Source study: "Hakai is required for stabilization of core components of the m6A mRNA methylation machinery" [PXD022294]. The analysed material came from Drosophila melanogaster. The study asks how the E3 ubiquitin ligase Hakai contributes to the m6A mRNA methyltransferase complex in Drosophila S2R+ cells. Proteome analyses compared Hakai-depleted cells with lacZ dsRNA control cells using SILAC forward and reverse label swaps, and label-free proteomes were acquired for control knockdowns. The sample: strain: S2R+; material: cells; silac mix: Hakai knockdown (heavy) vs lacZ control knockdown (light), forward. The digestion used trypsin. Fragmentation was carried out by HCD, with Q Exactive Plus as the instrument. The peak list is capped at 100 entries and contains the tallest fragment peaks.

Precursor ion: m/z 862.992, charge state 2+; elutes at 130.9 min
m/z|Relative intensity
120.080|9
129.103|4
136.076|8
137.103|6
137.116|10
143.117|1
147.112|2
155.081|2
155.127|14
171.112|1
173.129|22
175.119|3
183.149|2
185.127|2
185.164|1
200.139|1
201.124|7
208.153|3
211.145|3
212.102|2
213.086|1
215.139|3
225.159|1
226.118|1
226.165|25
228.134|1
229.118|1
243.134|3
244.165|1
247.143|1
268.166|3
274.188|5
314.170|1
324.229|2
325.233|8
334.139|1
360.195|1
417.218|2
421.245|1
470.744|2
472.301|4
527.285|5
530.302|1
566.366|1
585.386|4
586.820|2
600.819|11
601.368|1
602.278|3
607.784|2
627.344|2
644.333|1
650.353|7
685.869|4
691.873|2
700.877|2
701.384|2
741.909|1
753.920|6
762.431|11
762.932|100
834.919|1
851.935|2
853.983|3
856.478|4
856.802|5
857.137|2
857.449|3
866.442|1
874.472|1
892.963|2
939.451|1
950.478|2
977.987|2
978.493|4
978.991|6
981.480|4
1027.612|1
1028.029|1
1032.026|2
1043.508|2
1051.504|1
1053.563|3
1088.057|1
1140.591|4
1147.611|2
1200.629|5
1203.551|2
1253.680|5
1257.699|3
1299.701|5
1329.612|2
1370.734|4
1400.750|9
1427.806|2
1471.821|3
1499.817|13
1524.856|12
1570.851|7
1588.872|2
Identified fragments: 155.127 y1 +K[+8.0142], 226.165 y2 +A, 325.233 y3 +V, 472.301 y4 +F, 585.386 y5 +L, 1027.612 y8 +R[+10.0083]FE, 1257.699 y10 +TE, 1427.806 y12 +GL, 1524.856 y13 +P, 762.932 y13 2+, 201.124 b2 +SI, 1140.591 b10, 1253.680 b11 +L, 627.344 b11 2+, 1400.750 b12 +F, 700.877 b12 2+, 1499.817 b13 +V, 1570.851 b14 +A, 137.116 y1-H2O, 208.153 y2-H2O, 753.920 y13-H2O 2+, 691.873 b12-H2O 2+, 173.129 a2, 1471.821 a13, 853.983 p-H2O 2+, 143.117 internal GL-CO, 155.081 internal PG, 171.112 internal GL, 183.149 internal IP-CO, 211.145 internal IP, 215.139 internal LT, 243.134 internal EL, 247.143 internal FV, 268.166 internal IPG, 120.080 imm. F, 701.384 b12 2+ 13C
Shortlist:
1) SIPGLTER[+10.0083]FELFVAK[+8.0142] [0.99]
Mods: a heavy SILAC label on R8 and a heavy SILAC label on K15; Molecular formula: C68[13C]12H127N13[15N]6O22; Share of listed intensity explained: 63%; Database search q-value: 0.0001